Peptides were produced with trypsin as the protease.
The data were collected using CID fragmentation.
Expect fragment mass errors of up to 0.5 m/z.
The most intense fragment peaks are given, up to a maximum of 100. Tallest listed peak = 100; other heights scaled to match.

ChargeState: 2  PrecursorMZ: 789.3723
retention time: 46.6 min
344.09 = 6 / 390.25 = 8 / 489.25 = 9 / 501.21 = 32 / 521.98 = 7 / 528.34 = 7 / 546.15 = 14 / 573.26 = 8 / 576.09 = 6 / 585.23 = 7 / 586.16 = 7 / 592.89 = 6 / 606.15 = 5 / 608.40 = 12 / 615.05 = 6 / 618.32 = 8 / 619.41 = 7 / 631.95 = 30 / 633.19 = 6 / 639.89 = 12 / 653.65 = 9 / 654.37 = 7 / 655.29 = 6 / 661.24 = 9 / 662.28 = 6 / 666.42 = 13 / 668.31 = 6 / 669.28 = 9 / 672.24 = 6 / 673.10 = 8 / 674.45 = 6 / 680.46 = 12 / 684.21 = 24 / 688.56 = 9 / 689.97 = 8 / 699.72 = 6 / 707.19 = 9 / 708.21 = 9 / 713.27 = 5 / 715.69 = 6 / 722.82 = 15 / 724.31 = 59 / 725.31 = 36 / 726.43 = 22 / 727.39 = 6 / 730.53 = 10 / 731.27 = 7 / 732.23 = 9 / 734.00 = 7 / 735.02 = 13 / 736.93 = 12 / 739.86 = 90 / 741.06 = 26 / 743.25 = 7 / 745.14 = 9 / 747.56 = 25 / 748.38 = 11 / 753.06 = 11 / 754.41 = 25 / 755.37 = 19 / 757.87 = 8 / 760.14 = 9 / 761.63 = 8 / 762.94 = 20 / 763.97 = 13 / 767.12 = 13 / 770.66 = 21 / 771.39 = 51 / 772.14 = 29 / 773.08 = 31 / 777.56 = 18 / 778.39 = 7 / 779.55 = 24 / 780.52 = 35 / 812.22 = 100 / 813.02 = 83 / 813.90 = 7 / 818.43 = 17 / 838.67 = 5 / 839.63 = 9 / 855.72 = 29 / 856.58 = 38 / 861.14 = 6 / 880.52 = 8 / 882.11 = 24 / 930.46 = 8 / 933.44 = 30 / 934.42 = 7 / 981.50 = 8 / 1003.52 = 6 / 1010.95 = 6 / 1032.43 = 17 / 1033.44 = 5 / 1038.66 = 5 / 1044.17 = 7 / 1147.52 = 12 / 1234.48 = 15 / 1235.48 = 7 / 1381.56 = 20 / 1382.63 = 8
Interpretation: VPFSDVDAEEVQSR (confident, 99%)
PTMs: none | Chemical formula: C67H104N18O26 | Cleavages seen: 11 of 13 | Observed mass: 1576.730 Da | Stretches of unproven order: Q12-R14
Fragment ions: 739.86: y13^2, 780.52: precursor-H2O^2, 933.44: y8, 747.56: y6, 1381.56: y12, 818.43: y7, 1032.43: y9, 1234.48: y11, 546.15: b5, 1147.52: y10, 748.38: y6 iso1, 489.25: y4, 618.32: y5, 390.25: y3, 1382.63: y12 iso1, 934.42: y8 iso1, 1235.48: y11 iso1, 528.34: b5-H2O, 344.09: b3, 1033.44: y9 iso1